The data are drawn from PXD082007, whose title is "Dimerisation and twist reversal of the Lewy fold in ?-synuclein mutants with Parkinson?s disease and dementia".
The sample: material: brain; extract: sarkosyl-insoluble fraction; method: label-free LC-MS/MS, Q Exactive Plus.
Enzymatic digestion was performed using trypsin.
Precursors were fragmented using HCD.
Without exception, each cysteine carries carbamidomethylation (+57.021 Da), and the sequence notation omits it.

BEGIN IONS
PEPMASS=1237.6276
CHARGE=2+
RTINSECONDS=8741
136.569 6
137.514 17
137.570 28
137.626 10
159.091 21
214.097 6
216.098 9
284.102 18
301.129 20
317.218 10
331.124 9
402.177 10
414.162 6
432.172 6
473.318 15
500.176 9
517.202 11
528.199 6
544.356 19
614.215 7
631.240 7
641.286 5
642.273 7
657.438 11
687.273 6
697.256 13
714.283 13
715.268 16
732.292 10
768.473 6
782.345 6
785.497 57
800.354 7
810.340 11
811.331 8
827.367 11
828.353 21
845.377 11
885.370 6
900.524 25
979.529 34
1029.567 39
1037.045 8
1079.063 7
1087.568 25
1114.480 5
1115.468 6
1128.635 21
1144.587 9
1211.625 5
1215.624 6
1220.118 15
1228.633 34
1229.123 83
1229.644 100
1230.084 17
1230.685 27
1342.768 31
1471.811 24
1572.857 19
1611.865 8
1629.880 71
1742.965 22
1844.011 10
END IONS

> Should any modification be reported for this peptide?
No modification to report.

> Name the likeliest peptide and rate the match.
{"WNTDNTLGTEITVEDQLARGLK": "confident"}

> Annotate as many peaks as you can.
imm W = 159.091 | internal NT = 216.098 | b2-17 = 284.102 | b2 = 301.129 | y3 = 317.218 | internal NTD = 331.124 | b3 = 402.177 | internal TDNT = 432.172 | y4 = 473.318 | b4-17 = 500.176 | b4 = 517.202 | y5 = 544.356 | b5-17 = 614.215 | b5 = 631.240 | y6 = 657.438 | b6-18 = 714.283 | b6-17 = 715.268 | b6 = 732.292 | y7-17 = 768.473 | y7 = 785.497 | b7-18 = 827.367 | b7-17 = 828.353 | b7 = 845.377 | b8-17 = 885.370 | y8 = 900.524 | y18^2 = 979.529 | y9 = 1029.567 | y19^2 = 1037.045 | y20-17^2 = 1079.063 | y20^2 = 1087.568 | b10-18 = 1114.480 | b10-17 = 1115.468 | y10 = 1128.635 | y21^2 = 1144.587 | prec-18^2 = 1228.633 | prec-17^2 = 1229.123 | y12 = 1342.768 | y13 = 1471.811 | y14 = 1572.857 | y15-18 = 1611.865 | y15 = 1629.880 | y16 = 1742.965 | y17 = 1844.011

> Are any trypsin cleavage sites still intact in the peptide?
After R19; 1 in total.